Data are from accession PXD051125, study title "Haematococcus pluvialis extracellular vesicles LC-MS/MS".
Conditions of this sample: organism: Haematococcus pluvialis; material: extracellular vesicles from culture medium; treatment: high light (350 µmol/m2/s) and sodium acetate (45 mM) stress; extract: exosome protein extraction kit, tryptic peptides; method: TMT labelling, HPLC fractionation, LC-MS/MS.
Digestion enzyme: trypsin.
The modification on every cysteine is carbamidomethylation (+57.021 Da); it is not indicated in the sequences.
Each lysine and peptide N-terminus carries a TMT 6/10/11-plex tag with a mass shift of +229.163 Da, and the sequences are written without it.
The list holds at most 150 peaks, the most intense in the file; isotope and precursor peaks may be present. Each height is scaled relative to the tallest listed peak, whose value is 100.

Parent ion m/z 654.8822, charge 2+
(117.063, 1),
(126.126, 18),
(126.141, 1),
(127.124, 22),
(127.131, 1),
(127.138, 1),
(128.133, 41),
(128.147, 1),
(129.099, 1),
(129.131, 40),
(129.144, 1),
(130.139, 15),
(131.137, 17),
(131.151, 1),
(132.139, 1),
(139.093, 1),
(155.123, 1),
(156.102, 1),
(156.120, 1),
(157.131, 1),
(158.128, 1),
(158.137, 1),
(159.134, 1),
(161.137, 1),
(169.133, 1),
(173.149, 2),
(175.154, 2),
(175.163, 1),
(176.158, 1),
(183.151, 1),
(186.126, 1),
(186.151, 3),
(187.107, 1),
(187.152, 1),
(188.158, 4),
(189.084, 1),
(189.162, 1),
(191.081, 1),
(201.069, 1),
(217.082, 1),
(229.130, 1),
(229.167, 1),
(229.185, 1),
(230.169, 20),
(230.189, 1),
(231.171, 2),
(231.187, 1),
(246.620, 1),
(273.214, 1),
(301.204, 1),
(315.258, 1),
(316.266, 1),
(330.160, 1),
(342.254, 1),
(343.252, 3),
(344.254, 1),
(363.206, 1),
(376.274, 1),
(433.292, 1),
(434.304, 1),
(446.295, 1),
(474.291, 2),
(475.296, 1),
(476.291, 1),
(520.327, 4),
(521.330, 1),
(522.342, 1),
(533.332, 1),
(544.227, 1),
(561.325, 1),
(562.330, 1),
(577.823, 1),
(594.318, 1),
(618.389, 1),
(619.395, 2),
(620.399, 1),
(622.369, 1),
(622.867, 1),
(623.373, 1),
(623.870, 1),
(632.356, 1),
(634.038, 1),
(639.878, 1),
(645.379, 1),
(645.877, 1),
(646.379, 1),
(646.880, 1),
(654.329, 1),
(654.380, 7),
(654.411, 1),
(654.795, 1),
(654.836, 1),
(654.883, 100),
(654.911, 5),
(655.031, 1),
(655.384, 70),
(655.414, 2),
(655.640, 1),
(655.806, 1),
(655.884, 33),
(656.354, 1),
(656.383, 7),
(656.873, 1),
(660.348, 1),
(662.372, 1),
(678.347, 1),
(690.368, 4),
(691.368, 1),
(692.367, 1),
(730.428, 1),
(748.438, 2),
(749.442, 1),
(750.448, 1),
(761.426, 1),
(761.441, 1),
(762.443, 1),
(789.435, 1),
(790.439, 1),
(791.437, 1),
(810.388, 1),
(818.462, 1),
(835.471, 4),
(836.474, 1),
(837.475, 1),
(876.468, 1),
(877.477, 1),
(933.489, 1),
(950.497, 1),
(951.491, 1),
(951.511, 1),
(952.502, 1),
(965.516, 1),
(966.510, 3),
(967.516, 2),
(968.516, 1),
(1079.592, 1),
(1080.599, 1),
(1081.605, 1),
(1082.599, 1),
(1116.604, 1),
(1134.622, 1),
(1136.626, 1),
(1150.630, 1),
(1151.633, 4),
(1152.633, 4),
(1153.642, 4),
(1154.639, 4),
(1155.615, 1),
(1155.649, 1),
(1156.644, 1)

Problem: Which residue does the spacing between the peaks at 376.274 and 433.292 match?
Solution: Taking the difference yields 57.018, in agreement with glycine (G), residue mass 57.021.

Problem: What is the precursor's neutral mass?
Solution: The expression (m/z − 1.00728) × 2 evaluates to 1307.750 Da.

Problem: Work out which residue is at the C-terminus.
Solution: Lysine, i.e. K.

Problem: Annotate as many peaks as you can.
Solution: 654.88 is parent++ | 655.38 is parent++ M+1 | 128.13 is tag reporter | 129.13 is tag reporter | 127.12 is tag reporter | 230.17 is intact tag | 126.13 is tag reporter | 131.14 is tag reporter | 130.14 is tag reporter | 835.47 is y6+ | 520.33 is y3+ | 690.37 is b4+ | 343.25 is b1+ | 966.51 is y7+ | 474.29 is b2+ | 619.40 is y4+ | 967.52 is y7+ M+1 | 231.17 is intact tag M+1 | 748.44 is y5+ | 662.37 is a4+ | 836.47 is y6+ M+1 | 645.88 is parent-H2O++ | 789.44 is b5+ | 749.44 is y5+ M+1 | 691.37 is b4+ M+1 | 646.38 is parent-H2O++ M+1 | 876.47 is b6+ | 790.44 is b5+ M+1 | 129.14 is tag reporter | 376.27 is y1+ | 315.26 is a1+ | 433.29 is y2+ | 968.52 is y7+ M+2 | 561.33 is b3+ | 344.25 is b1+ M+1 | 475.30 is b2+ M+1 | 646.88 is parent-H2O++ M+2 | 620.40 is y4+ M+1 | 521.33 is y3+ M+1 | 132.14 is tag reporter M+1 | 933.49 is b7+ | 692.37 is b4+ M+2 | 446.30 is a2+ | 837.48 is y6+ M+2 | 761.44 is a5+ | 791.44 is b5+ M+2 | 877.48 is b6+ M+1 | 762.44 is a5+ M+1 | 730.43 is y5-H2O+ | 562.33 is b3+ M+1 | 533.33 is a3+ | 127.13 is tag reporter | 750.45 is y5+ M+2 | 127.14 is tag reporter | 131.15 is tag reporter

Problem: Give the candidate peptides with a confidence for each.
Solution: LMSEVSGK [high, 99%]

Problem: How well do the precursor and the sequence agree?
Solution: We calculate m/z 654.8835, so the error is -2.0 ppm.

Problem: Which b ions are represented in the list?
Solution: b1, b2, b3, b4, b5, b6 and b7.

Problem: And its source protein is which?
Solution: 60S acidic ribosomal protein P2 (HaLaN_20224, A0A699ZL16, Haematococcus lacustris), residues 42 to 49.